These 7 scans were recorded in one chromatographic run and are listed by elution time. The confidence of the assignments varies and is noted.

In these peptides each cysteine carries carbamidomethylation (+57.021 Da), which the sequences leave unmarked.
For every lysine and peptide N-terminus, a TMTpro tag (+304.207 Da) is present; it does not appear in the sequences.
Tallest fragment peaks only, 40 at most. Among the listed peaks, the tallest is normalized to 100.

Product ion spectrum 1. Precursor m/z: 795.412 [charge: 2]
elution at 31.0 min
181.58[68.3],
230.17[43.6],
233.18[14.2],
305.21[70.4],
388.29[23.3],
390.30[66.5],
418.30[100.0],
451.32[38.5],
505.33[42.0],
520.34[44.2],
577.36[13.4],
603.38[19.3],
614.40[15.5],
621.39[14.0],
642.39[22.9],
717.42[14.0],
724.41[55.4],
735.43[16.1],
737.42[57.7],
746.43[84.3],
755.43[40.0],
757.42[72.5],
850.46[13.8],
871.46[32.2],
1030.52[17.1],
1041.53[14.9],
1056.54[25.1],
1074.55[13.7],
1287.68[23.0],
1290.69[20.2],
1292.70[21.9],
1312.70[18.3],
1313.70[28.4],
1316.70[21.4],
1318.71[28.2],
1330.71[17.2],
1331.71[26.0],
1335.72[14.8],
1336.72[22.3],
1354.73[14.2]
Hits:
1. ISHDNTS(ph)K (firm, 99%)
Mods: phosphorylation on S7; Formula: C52[13C]14H111N14[15N]4O24P; Bonds covered: 6 of 7; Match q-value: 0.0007; From protein: CRAL/TRIO domain-containing protein, putative (PF3D7_0626400, C6KTA0); Observed mass: 1588.809 Da
Fragment matches:
181.58[68.3] = unassigned,
230.17[43.6] = unassigned,
233.18[14.2] = unassigned,
305.21[70.4] = tag ion,
388.29[23.3] = unassigned,
390.30[66.5] = a1,
418.30[100.0] = b1,
451.32[38.5] = y1,
505.33[42.0] = b2,
520.34[44.2] = y2-H3PO4,
577.36[13.4] = unassigned,
603.38[19.3] = unassigned,
614.40[15.5] = a3,
621.39[14.0] = y3-H3PO4,
642.39[22.9] = b3,
717.42[14.0] = unassigned,
724.41[55.4] = unassigned,
735.43[16.1] = y4-H3PO4,
737.42[57.7] = unassigned,
746.43[84.3] = prec-H3PO4^2+,
755.43[40.0] = unassigned,
757.42[72.5] = b4,
850.46[13.8] = y5-H3PO4,
871.46[32.2] = b5,
1030.52[17.1] = unassigned,
1041.53[14.9] = b7-H3PO4,
1056.54[25.1] = unassigned,
1074.55[13.7] = y7-H3PO4,
1287.68[23.0] = unassigned,
1290.69[20.2] = unassigned,
1292.70[21.9] = unassigned,
1312.70[18.3] = unassigned,
1313.70[28.4] = unassigned,
1316.70[21.4] = unassigned,
1318.71[28.2] = unassigned,
1330.71[17.2] = unassigned,
1331.71[26.0] = unassigned,
1335.72[14.8] = unassigned,
1336.72[22.3] = unassigned,
1354.73[14.2] = unassigned

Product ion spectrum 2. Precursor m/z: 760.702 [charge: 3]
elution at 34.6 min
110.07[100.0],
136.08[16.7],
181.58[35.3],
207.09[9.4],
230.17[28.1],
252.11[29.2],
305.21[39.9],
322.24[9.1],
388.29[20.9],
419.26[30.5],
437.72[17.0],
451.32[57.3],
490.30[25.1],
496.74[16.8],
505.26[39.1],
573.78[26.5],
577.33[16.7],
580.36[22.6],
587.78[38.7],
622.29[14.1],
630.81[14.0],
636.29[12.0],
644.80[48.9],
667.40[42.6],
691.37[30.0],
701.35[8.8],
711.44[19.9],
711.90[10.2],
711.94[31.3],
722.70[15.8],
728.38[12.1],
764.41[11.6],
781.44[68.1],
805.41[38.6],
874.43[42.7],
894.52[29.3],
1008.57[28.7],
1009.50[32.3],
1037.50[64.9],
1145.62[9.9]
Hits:
1. NASNNS(ph)YHNINSEK (firm, 99%)
Mods: phosphorylation on S6; Formula: C80[13C]14H149N24[15N]4O35P; Bonds covered: 12 of 13; From protein: TOG domain-containing protein (PF3D7_1322200, A0A5K1K9E8); Observed mass: 2279.084 Da
Fragment matches:
110.07[100.0] = imm(H),
136.08[16.7] = imm(Y),
181.58[35.3] = unassigned,
207.09[9.4] = unassigned,
230.17[28.1] = unassigned,
252.11[29.2] = int. HN,
305.21[39.9] = tag ion,
322.24[9.1] = unassigned,
388.29[20.9] = unassigned,
419.26[30.5] = b1,
437.72[17.0] = unassigned,
451.32[57.3] = y1,
490.30[25.1] = b2,
496.74[16.8] = unassigned,
505.26[39.1] = unassigned,
573.78[26.5] = unassigned,
577.33[16.7] = b3,
580.36[22.6] = y2,
587.78[38.7] = b8-H3PO4^2+,
622.29[14.1] = unassigned,
630.81[14.0] = unassigned,
636.29[12.0] = unassigned,
644.80[48.9] = b9-H3PO4^2+,
667.40[42.6] = y3,
691.37[30.0] = b4,
701.35[8.8] = b10-H3PO4^2+,
711.44[19.9] = unassigned,
711.90[10.2] = unassigned,
711.94[31.3] = unassigned,
722.70[15.8] = unassigned,
728.38[12.1] = unassigned,
764.41[11.6] = y4-NH3,
781.44[68.1] = y4,
805.41[38.6] = b5,
874.43[42.7] = b6-H3PO4,
894.52[29.3] = y5,
1008.57[28.7] = y6,
1009.50[32.3] = unassigned,
1037.50[64.9] = b7-H3PO4,
1145.62[9.9] = y7

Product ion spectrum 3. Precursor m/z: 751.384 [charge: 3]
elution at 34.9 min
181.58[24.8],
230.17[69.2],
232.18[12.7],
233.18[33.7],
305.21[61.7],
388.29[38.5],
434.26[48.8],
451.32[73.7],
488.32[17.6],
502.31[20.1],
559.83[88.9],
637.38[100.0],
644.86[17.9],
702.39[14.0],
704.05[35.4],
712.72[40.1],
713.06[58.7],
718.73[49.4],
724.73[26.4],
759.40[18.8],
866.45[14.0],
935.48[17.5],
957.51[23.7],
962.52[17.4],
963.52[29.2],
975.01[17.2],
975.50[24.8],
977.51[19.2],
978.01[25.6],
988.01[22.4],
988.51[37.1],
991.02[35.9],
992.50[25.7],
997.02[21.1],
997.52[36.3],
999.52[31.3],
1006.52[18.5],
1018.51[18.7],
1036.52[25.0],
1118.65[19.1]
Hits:
1. EKHDTS(ph)NDGEK (good, 95%)
Mods: phosphorylation on S6; Formula: C73[13C]21H154N19[15N]6O35P; Bonds covered: 6 of 10; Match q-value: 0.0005; From protein: WD repeat-containing protein, putative (PF3D7_1228800, Q8I5D0); Observed mass: 2251.130 Da
Fragment matches:
181.58[24.8] = unassigned,
230.17[69.2] = unassigned,
232.18[12.7] = unassigned,
233.18[33.7] = unassigned,
305.21[61.7] = tag ion,
388.29[38.5] = unassigned,
434.26[48.8] = b1,
451.32[73.7] = y1,
488.32[17.6] = unassigned,
502.31[20.1] = b3^2+,
559.83[88.9] = b4^2+,
637.38[100.0] = y3,
644.86[17.9] = b6-H3PO4^2+,
702.39[14.0] = unassigned,
704.05[35.4] = unassigned,
712.72[40.1] = unassigned,
713.06[58.7] = unassigned,
718.73[49.4] = prec-H3PO4^3+,
724.73[26.4] = unassigned,
759.40[18.8] = b8-H3PO4^2+,
866.45[14.0] = y5,
935.48[17.5] = y6-H3PO4,
957.51[23.7] = unassigned,
962.52[17.4] = unassigned,
963.52[29.2] = unassigned,
975.01[17.2] = unassigned,
975.50[24.8] = unassigned,
977.51[19.2] = unassigned,
978.01[25.6] = unassigned,
988.01[22.4] = unassigned,
988.51[37.1] = unassigned,
991.02[35.9] = unassigned,
992.50[25.7] = unassigned,
997.02[21.1] = unassigned,
997.52[36.3] = unassigned,
999.52[31.3] = unassigned,
1006.52[18.5] = unassigned,
1018.51[18.7] = unassigned,
1036.52[25.0] = y7-H3PO4,
1118.65[19.1] = b4

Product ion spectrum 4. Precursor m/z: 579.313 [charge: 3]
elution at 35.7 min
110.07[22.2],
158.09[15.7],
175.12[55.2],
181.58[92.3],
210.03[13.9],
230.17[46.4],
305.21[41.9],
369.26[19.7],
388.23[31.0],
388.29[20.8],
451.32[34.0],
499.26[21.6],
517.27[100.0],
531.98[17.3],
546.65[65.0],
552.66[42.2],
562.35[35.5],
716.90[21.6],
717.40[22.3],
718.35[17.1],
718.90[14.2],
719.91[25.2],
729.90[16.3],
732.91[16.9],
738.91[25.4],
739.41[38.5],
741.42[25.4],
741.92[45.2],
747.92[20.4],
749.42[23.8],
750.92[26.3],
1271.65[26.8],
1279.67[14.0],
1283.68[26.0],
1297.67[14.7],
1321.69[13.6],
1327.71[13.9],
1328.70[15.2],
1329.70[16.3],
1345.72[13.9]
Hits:
1. KVTS(ph)DENVR (fair, 65%)
2. KVT(ph)SDENVR (speculative, 30%)
Same sequence; the site is what is uncertain.
From protein: RanBD1 domain-containing protein (PF3D7_0404300, Q8I1Y6); Observed mass: 1734.917 Da
Fragment matches, taking the likeliest candidate:
110.07[22.2] = unassigned,
158.09[15.7] = y1-NH3,
175.12[55.2] = y1,
181.58[92.3] = unassigned,
210.03[13.9] = unassigned,
230.17[46.4] = unassigned,
305.21[41.9] = tag ion,
369.26[19.7] = b1^2+,
388.23[31.0] = y3,
388.29[20.8] = unassigned,
451.32[34.0] = unassigned,
499.26[21.6] = y4-H2O,
517.27[100.0] = y4,
531.98[17.3] = unassigned,
546.65[65.0] = prec-H3PO4^3+,
552.66[42.2] = unassigned,
562.35[35.5] = unassigned,
716.90[21.6] = unassigned,
717.40[22.3] = unassigned,
718.35[17.1] = unassigned,
718.90[14.2] = unassigned,
719.91[25.2] = unassigned,
729.90[16.3] = unassigned,
732.91[16.9] = unassigned,
738.91[25.4] = unassigned,
739.41[38.5] = unassigned,
741.42[25.4] = unassigned,
741.92[45.2] = unassigned,
747.92[20.4] = unassigned,
749.42[23.8] = unassigned,
750.92[26.3] = unassigned,
1271.65[26.8] = unassigned,
1279.67[14.0] = unassigned,
1283.68[26.0] = unassigned,
1297.67[14.7] = unassigned,
1321.69[13.6] = unassigned,
1327.71[13.9] = unassigned,
1328.70[15.2] = unassigned,
1329.70[16.3] = unassigned,
1345.72[13.9] = unassigned

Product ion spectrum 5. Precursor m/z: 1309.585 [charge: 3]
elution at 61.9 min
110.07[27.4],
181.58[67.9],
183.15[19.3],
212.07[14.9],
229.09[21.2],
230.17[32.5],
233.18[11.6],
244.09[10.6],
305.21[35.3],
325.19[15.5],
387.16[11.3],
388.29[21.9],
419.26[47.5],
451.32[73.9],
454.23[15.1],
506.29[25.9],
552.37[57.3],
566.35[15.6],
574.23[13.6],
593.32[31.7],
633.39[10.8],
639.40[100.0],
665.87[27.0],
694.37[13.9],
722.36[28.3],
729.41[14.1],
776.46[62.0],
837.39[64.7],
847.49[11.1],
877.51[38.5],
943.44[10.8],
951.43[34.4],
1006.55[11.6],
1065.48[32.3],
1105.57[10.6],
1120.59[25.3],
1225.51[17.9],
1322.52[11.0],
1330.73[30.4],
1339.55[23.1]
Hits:
1. NSSEDNNCNFSENNISNNAS(ph)PINETHSTK (fair, 70%)
2. NSSEDNNCNFS(ph)ENNISNNASPINETHSTK (speculative, 15%)
3. NSSEDNNCNFSENNIS(ph)NNASPINETHSTK (speculative, 15%)
Same sequence; the site is what is uncertain.
From protein: RNA (Uracil-5-)methyltransferase, putative (PF3D7_1133800, Q8II27); Observed mass: 3925.733 Da
Fragment matches, taking the likeliest candidate:
110.07[27.4] = imm(H),
181.58[67.9] = unassigned,
183.15[19.3] = unassigned,
212.07[14.9] = unassigned,
229.09[21.2] = int. NN,
230.17[32.5] = unassigned,
233.18[11.6] = unassigned,
244.09[10.6] = int. EN,
305.21[35.3] = tag ion,
325.19[15.5] = int. PIN,
387.16[11.3] = int. SNNA,
388.29[21.9] = unassigned,
419.26[47.5] = b1,
451.32[73.9] = y1,
454.23[15.1] = int. PINE,
506.29[25.9] = b2,
552.37[57.3] = y2,
566.35[15.6] = unassigned,
574.23[13.6] = unassigned,
593.32[31.7] = b3,
633.39[10.8] = unassigned,
639.40[100.0] = y3,
665.87[27.0] = y9^2+,
694.37[13.9] = a4,
722.36[28.3] = b4,
729.41[14.1] = unassigned,
776.46[62.0] = y4,
837.39[64.7] = b5,
847.49[11.1] = unassigned,
877.51[38.5] = y5,
943.44[10.8] = unassigned,
951.43[34.4] = b6,
1006.55[11.6] = y6,
1065.48[32.3] = b7,
1105.57[10.6] = unassigned,
1120.59[25.3] = y7,
1225.51[17.9] = b8,
1322.52[11.0] = b9-NH3,
1330.73[30.4] = y9,
1339.55[23.1] = b9

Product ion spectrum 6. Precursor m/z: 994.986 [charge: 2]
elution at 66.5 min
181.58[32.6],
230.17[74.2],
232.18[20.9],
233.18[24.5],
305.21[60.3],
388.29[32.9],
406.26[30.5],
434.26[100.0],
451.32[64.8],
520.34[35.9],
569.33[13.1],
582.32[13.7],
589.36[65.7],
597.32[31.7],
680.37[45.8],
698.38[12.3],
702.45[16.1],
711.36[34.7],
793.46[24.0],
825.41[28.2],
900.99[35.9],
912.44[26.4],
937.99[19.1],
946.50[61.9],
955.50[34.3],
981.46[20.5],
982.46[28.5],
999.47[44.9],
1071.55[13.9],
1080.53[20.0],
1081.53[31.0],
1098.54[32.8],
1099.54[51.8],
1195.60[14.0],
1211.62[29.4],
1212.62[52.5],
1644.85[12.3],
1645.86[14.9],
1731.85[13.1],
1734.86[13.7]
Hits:
1. EYNNSSVLCS(ph)K (firm, 99%)
Mods: phosphorylation on S10; Formula: C69[13C]14H136N17[15N]4O30PS; Bonds covered: 9 of 10; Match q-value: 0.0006; From protein: Uncharacterized protein (PF3D7_0530300, C0H4G8); Observed mass: 1987.957 Da
Fragment matches:
181.58[32.6] = unassigned,
230.17[74.2] = unassigned,
232.18[20.9] = unassigned,
233.18[24.5] = unassigned,
305.21[60.3] = tag ion,
388.29[32.9] = unassigned,
406.26[30.5] = a1,
434.26[100.0] = b1,
451.32[64.8] = y1,
520.34[35.9] = y2-H3PO4,
569.33[13.1] = a2,
582.32[13.7] = unassigned,
589.36[65.7] = unassigned,
597.32[31.7] = b2,
680.37[45.8] = y3-H3PO4,
698.38[12.3] = unassigned,
702.45[16.1] = unassigned,
711.36[34.7] = b3,
793.46[24.0] = y4-H3PO4,
825.41[28.2] = b4,
900.99[35.9] = unassigned,
912.44[26.4] = b5,
937.99[19.1] = unassigned,
946.50[61.9] = unassigned,
955.50[34.3] = unassigned,
981.46[20.5] = b6-H2O,
982.46[28.5] = unassigned,
999.47[44.9] = b6,
1071.55[13.9] = unassigned,
1080.53[20.0] = b7-H2O,
1081.53[31.0] = unassigned,
1098.54[32.8] = b7,
1099.54[51.8] = unassigned,
1195.60[14.0] = unassigned,
1211.62[29.4] = b8,
1212.62[52.5] = unassigned,
1644.85[12.3] = unassigned,
1645.86[14.9] = unassigned,
1731.85[13.1] = unassigned,
1734.86[13.7] = unassigned

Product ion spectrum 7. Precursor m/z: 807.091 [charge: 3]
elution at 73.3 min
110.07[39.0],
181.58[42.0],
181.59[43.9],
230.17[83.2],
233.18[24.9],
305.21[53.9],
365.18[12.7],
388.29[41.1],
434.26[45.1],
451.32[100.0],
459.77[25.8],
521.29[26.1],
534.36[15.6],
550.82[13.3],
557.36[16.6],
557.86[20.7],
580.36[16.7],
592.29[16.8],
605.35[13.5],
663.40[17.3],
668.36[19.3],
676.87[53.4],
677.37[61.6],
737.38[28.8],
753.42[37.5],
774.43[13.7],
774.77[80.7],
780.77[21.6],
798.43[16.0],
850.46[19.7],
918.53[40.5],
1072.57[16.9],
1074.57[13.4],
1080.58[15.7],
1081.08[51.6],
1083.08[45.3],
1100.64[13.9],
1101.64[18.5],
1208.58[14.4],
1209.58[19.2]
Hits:
1. ESFS(ph)INEDETKK (firm, 99%)
Mods: phosphorylation on S4; Formula: C84[13C]21H171N18[15N]6O37P; Bonds covered: 5 of 11; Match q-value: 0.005; From protein: Rhomboid-like protease (PF3D7_0506900, Q8I433); Observed mass: 2418.251 Da
Fragment matches:
110.07[39.0] = unassigned,
181.58[42.0] = unassigned,
181.59[43.9] = unassigned,
230.17[83.2] = unassigned,
233.18[24.9] = unassigned,
305.21[53.9] = tag ion,
365.18[12.7] = unassigned,
388.29[41.1] = unassigned,
434.26[45.1] = b1,
451.32[100.0] = y1,
459.77[25.8] = unassigned,
521.29[26.1] = b2,
534.36[15.6] = unassigned,
550.82[13.3] = unassigned,
557.36[16.6] = y4^2+,
557.86[20.7] = y4^2+ 13C,
580.36[16.7] = unassigned,
592.29[16.8] = unassigned,
605.35[13.5] = unassigned,
663.40[17.3] = int. ETK,
668.36[19.3] = b3,
676.87[53.4] = unassigned,
677.37[61.6] = unassigned,
737.38[28.8] = b4-H3PO4,
753.42[37.5] = unassigned,
774.43[13.7] = prec-H3PO4^3+,
774.77[80.7] = unassigned,
780.77[21.6] = unassigned,
798.43[16.0] = unassigned,
850.46[19.7] = b5-H3PO4,
918.53[40.5] = unassigned,
1072.57[16.9] = unassigned,
1074.57[13.4] = unassigned,
1080.58[15.7] = unassigned,
1081.08[51.6] = unassigned,
1083.08[45.3] = unassigned,
1100.64[13.9] = unassigned,
1101.64[18.5] = unassigned,
1208.58[14.4] = b8-H3PO4,
1209.58[19.2] = b8-H3PO4 13C

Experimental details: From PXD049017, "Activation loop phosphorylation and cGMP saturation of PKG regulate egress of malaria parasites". The biological material was derived from Plasmodium falciparum 3D7. Experimental condition: strain: 3D7; material: schizonts; treatment: compound 2 for 2 h then washout for 15 min; extract: phosphopeptides (SMOAC TiO2 and Fe-NTA), high pH reversed-phase fraction; tmt mix: PKG-GFP control, pkg T695A and pkg T695E lines (rapamycin treated), 3 biological x 2 technical replicates; fraction: 4. Cleaved with trypsin. Instrument = Orbitrap Eclipse; fragmentation = HCD.